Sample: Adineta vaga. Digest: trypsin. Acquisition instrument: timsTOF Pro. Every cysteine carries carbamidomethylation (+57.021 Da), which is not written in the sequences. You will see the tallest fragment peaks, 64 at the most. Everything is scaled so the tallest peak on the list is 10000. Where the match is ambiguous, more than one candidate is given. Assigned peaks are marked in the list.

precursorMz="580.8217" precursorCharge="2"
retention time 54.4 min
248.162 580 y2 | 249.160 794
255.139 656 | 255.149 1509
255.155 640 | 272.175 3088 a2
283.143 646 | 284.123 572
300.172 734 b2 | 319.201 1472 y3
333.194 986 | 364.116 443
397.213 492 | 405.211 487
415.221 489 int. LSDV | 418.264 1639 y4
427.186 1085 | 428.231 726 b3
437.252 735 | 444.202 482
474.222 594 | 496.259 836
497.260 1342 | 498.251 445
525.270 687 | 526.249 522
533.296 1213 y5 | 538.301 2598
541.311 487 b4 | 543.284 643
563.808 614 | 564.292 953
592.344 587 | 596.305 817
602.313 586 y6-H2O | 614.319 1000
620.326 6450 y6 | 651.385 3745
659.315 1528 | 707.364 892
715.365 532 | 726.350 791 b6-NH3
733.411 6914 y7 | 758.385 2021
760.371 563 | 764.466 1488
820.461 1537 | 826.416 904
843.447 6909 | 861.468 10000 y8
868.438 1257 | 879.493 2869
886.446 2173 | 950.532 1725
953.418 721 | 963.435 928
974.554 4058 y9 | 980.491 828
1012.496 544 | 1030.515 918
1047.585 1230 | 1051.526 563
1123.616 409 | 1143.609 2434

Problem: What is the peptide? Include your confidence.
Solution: WLQLSDVATK (firm)

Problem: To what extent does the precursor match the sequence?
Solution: That is an error of +4.4 ppm, since the calculated m/z is 580.8191.

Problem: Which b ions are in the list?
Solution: b2, b3 and b4.

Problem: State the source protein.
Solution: Coatomer subunit beta' (EDS130_LOCUS9459, A0A813Z7S6, Adineta ricciae), residues 671 to 680 (not unique: other genes encoding it, 8).

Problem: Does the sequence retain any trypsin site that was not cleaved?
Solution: None.